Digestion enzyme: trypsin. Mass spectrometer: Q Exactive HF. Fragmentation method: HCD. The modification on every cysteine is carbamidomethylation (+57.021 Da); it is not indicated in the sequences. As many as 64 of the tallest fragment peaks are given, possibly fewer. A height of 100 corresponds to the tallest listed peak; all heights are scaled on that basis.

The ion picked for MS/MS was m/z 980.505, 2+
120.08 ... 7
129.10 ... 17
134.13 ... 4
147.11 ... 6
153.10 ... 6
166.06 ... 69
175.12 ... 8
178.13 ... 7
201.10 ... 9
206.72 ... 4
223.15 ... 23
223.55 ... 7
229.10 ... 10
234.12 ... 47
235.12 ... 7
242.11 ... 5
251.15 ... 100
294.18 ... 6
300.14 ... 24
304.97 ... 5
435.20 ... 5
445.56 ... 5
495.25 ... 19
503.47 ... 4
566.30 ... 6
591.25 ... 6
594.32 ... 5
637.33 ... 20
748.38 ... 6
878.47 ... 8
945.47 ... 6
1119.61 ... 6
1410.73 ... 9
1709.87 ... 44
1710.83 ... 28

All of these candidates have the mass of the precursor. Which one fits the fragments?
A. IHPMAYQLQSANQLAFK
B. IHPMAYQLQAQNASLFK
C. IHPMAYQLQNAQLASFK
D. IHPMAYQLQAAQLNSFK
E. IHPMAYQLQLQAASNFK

Option E. Tally of matched b and y ions: 7 for A, 7 for B, 7 for C, 8 for D and 10 for E.

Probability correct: 0.99
Peak annotations: 251.15 (b2), 1709.87 (y15), 300.14 (int PMA), 223.15 (a2), 637.33 (y6), 495.25 (y4), 129.10 (y1-H2O), 229.10 (int PM), 201.10 (int PM-CO), 1410.73 (y12), 878.47 (y8), 235.12 (int HP), 120.08 (immonium F), 1119.61 (y10), 591.25 (int PMAYQ), 147.11 (y1), 566.30 (y5), 294.18 (y2)